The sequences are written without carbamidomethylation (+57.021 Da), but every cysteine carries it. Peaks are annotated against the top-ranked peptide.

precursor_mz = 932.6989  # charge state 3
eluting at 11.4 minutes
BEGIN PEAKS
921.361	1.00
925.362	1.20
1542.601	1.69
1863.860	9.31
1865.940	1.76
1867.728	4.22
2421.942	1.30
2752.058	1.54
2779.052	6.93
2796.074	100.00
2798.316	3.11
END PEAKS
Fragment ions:
- b14+, 1542.60
- y22+, 2421.94
- p+, 2796.07
Candidate: MQDNQTELETTAAANDTSCSCPSAR + a calcium ion in place of two protons (+37.947 Da) (site open)
ID confidence: 0.40
Other contenders: anything else (prob. 0.60)
Neutral mass: 2795.075 Da

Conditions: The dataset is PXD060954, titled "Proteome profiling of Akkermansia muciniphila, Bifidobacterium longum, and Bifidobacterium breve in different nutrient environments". Biological source: Akkermansia muciniphila ATCC BAA-835. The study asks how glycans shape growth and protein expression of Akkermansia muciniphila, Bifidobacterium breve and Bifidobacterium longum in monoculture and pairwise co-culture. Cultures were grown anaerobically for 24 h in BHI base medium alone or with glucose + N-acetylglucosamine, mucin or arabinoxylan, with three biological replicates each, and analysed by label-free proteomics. Conditions of this sample: strain: ATCC BAA-835; treatment: monoculture; medium: BHI base medium; material: cell pellet; time: 24 h. The protein sample was treated with trypsin for digestion. The data come from timsTOF Pro.